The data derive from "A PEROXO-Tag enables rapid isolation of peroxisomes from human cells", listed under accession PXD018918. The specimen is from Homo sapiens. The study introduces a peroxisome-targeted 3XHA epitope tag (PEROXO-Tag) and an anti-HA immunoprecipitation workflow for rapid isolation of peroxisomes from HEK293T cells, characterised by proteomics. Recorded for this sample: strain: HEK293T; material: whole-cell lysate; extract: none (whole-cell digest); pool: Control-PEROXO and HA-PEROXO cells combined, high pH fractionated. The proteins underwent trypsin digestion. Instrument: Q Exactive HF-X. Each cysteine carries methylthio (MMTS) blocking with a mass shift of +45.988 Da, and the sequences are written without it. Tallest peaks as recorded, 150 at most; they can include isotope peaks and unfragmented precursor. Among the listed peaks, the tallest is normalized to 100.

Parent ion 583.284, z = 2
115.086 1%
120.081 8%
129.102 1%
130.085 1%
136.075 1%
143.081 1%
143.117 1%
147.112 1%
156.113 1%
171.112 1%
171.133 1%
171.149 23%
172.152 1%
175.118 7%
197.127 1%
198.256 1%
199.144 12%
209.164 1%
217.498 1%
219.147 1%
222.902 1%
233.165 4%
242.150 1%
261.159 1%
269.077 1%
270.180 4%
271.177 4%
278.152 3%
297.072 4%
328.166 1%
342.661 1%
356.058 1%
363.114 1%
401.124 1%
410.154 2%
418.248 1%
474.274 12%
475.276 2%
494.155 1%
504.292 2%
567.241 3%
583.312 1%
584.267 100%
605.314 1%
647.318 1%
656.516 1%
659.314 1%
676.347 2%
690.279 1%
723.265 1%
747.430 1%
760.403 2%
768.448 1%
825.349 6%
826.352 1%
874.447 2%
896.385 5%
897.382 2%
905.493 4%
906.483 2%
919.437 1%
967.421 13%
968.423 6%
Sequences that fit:
- VVAACAMPVMK, 99%
Mods: only the fixed ones
Share of listed intensity explained: 39%
Protein: NADH-ubiquinone oxidoreductase 75 kDa subunit, mitochondrial (NDUFS1, P28331)
Position in protein: 88-98
Residues whose order the peaks leave open: P8-V9
Peak identities: a(2) (171.149) | y(9) (967.421) | b(2) (199.144) | y(4) (474.274) | y(7) (825.349) | y(9) isotope (968.423) | y(8) (896.385) | b(3) (270.180) | y(2) (278.152) | y(4) isotope (475.276) | y(6) (676.347) | y(8) isotope (897.382) | int. MPV (328.166) | y(7) isotope (826.352) | a(2) isotope (172.152) | int. AACA (363.114) | int. AA-CO (115.086) | int. PV (197.127) | y(1)-H2O (129.102) | y(5) (605.314) | y(1) (147.112) | int. VA (171.112) | int. VAA (242.150) | y(1)-NH3 (130.085) | int. AA (143.081) | int. VA-CO (143.117)